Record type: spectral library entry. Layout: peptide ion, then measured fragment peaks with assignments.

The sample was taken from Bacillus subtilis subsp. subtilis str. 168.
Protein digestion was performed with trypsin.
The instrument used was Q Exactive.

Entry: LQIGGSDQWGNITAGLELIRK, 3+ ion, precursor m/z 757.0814
101.071 60 immonium Q
102.056 61 immonium E
104.053 51
110.072 80
120.081 251
129.066 73
129.102 89 y1-H2O
130.065 51
131.118 561
136.076 230
147.113 75 y1
159.092 119 immonium W
171.113 50
172.072 54
175.119 160
185.165 199
197.129 69
199.108 74
199.144 89
201.123 173
208.097 81
212.103 96
213.160 179
214.157 100 a2
216.098 452
219.149 69
225.123 266 b2-NH3
227.102 159
229.118 525
242.150 999 b2
244.094 49
247.145 50
303.214 80 y2
325.189 50
328.187 548
342.204 62
355.235 54 b3
356.147 138
360.229 115
363.199 65
399.262 84
416.297 53 y3
427.256 248
441.270 99
476.284 162
648.332 317
658.423 81 y5
726.319 126
779.372 326
828.531 173 y7
838.289 84
892.451 121
899.566 186 y8
954.450 103
978.495 57
1000.620 261 y9
1007.485 53
1052.521 155
1064.504 209
1113.692 50 y10
1284.769 246 y12
1470.819 59
1914.986 171 y18
2028.083 126 y19
Confidence in the match: high

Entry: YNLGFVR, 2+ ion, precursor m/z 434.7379
110.072 18
119.049 68
120.081 211 immonium F
129.102 37
134.994 17
136.076 999 immonium Y
147.044 58
147.113 41
173.128 12
175.119 154 y1
181.097 49
191.081 13
199.180 27
200.140 11
205.097 19 int(GF)
210.912 62
224.039 12
233.092 172
246.183 28
250.118 41 a2
257.161 29 y2-NH3
261.087 73 b2-NH3
274.187 32 y2
278.114 189 b2
315.203 28
346.180 25
358.176 15
404.227 12 y3-NH3
421.258 51 y3
426.275 14
444.283 26
461.247 17 y4-NH3
478.277 271 y4
501.047 11
574.340 17 y5-NH3
591.361 274 y5
641.392 10
688.381 82 y6-NH3
705.407 144 y6
729.393 12
Confidence in the match: high

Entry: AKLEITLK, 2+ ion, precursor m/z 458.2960
129.102 999 y1-H2O
130.087 77 y1-NH3
147.113 112 y1
155.118 22
183.112 30 b2-NH3
187.107 28
187.144 18 int(IT-CO)
197.128 14 int(IT-H2O)
200.139 119 b2
211.269 46
211.636 12
213.158 14
215.139 35 int(IT)
242.186 23 y2-H2O
243.134 51 int(LE)
260.196 44 y2
270.179 35
295.212 38 b3-H2O
313.223 32 b3
326.170 23
361.245 64 y3
414.265 19 y7-NH3++
422.775 19 y7++
439.258 53
474.330 47 y4
552.346 13
603.376 51 y5
716.457 289 y6
Confidence in the match: high

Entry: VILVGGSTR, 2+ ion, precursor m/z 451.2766
102.055 17
129.103 75
130.087 18
147.113 24
158.093 25 y1-NH3
175.119 61 y1
185.165 999 a2
199.180 32 int(IL-CO)
211.548 43
213.160 602 b2
227.176 29 int(IL)
254.151 11
259.141 27 y2-NH3
270.182 12 int(LVG)
281.223 18
326.245 131 b3
420.219 47 y4
460.216 38 y5-NH3
477.242 550 y5
559.284 17 y6-NH3
576.311 408 y6
672.376 13
689.395 695 y7
802.478 27 y8
Confidence in the match: high

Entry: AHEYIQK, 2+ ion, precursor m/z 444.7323
101.071 114 immonium Q
101.108 25 immonium K
110.072 291 immonium H
129.066 27
129.102 999 y1-H2O
130.086 308 y1-NH3
136.076 54 immonium Y
136.087 89
147.113 497 y1
149.045 134
155.118 43
164.082 31
166.061 137
167.055 211
175.119 29
181.108 250 a2
192.077 266
199.181 244
200.139 153
201.124 29
209.104 693 b2
211.355 54
213.123 29
218.150 769
225.043 89
227.175 234
239.151 41
240.134 110
242.150 46
251.102 116
257.161 121 y2-H2O
258.145 225 y2-NH3
265.119 49
267.109 80
275.171 139 y2
293.113 120
298.213 57
320.135 30 b3-H2O
324.987 36
331.234 92
338.146 349 b3
341.018 105
342.997 37
359.028 938
388.256 57 y3
406.202 70
429.091 32
429.164 62
430.171 82 int(HEY)
458.169 46
473.217 43 a4
501.210 256 b4
514.256 27
543.254 54 int(HEYI)
546.266 45
551.325 52 y4
586.301 48 a5
614.292 106 b5
662.355 37 y5-H2O
663.340 26 y5-NH3
680.362 155 y5
688.350 149
759.388 56
817.421 194 y6
Confidence in the match: high